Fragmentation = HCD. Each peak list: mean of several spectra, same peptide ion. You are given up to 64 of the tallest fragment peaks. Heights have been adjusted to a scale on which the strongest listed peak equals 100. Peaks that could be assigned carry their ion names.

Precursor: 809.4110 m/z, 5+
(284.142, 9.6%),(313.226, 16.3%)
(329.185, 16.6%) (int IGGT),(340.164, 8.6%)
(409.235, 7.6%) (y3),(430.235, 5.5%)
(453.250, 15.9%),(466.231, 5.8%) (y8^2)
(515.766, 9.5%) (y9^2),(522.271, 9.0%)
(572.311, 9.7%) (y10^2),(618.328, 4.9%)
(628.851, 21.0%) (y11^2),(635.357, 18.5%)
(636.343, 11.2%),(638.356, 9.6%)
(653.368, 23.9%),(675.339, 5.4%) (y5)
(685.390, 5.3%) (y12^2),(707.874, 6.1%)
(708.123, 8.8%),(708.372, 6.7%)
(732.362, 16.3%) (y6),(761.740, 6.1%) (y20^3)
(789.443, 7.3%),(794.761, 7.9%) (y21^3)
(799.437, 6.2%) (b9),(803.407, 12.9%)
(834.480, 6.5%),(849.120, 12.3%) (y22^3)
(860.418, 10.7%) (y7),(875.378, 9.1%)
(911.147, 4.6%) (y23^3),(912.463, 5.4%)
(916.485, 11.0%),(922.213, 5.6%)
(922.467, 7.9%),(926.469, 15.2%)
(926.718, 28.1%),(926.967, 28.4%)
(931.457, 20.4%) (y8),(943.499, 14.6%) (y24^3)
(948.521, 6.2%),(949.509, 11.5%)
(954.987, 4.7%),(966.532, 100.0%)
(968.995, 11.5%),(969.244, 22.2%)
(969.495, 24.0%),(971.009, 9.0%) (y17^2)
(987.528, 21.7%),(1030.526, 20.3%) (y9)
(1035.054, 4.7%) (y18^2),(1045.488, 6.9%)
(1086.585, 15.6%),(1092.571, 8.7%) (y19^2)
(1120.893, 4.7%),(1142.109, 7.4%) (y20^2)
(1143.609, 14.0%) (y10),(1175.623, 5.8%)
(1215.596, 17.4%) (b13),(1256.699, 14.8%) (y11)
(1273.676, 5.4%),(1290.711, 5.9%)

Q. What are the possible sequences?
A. {"GLGIGGTKDGTEEPWYVVDKDVENNILIVAQGHEHPR": "99%"}

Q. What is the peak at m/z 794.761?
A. Peak m/z 794.761 -> y21^3: the last 21 residues (VVDKDVENNILIVAQGHEHPR), charge 3+.

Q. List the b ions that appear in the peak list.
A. b9 and b13.

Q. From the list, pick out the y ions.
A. y3, y5, y6, y7, y8, y9, y10, y11, y12, y17, y18, y19, y20, y21, y22, y23 and y24.